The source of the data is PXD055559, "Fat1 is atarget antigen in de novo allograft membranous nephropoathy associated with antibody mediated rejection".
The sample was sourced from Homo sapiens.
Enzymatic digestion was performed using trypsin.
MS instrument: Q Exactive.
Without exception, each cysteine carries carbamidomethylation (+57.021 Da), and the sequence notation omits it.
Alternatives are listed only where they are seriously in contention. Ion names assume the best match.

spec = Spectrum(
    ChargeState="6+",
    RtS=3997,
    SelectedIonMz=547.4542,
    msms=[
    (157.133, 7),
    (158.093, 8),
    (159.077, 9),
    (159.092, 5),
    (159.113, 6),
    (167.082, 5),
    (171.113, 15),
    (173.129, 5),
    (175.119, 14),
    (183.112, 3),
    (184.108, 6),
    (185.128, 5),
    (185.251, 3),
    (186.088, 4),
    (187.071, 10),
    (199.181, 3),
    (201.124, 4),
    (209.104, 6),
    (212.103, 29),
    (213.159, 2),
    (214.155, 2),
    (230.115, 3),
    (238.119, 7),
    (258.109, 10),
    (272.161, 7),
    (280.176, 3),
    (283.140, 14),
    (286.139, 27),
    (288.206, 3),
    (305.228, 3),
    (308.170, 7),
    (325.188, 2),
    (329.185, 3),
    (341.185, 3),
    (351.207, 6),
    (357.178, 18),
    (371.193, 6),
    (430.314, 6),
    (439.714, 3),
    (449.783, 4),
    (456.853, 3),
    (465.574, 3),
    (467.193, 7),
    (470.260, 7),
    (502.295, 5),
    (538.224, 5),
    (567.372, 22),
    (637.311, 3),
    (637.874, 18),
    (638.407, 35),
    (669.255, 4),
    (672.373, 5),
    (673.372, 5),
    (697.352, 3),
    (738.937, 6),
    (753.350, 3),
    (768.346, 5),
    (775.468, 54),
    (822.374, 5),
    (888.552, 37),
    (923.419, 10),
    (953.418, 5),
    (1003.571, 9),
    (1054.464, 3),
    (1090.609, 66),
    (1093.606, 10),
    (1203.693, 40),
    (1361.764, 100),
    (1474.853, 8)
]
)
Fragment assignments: internal AL-CO at 157.133, y1-NH3 at 158.093, internal SA at 159.077, b2 at 171.113, internal LS-CO at 173.129, y1 at 175.119, internal LS-H2O at 183.112, internal PN-CO at 184.108, internal AL at 185.128, internal NA at 186.088, internal AD at 187.071, internal LS at 201.124, internal AH at 209.104, internal PN at 212.103, internal ADA at 258.109, internal ALS at 272.161, internal HK[+14.0157] at 280.176, internal PNA at 283.140, b3 at 286.139, y2 at 288.206, internal VAH at 308.170, b4 at 357.178, internal ADAL at 371.193, y3 at 430.314, b5 at 470.260, y8 2+ at 502.295, y4 at 567.372, y11 2+ at 637.874, y5 at 638.407, y12-H2O 2+ at 672.373, b15-H2O 2+ at 753.350, y6 at 775.468, y7 at 888.552, y8 at 1003.571, y9 at 1090.609, y10 at 1203.693, y12 at 1361.764, y13 at 1474.853
Shortlist:
1. VADALTNAVAHVDDMPNALSALSDLHAHK[+14.0157]LR | 0.90
Elemental formula: C141H231N43O45S | Calculated mass: 3278.6830 Da | Error: -0.4 ppm | Cleavages seen: 17 of 30 | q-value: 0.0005 | Protein match: Hemoglobin subunit alpha (HBA1, P69905) | Protein positions: 63-93 | Species: Homo sapiens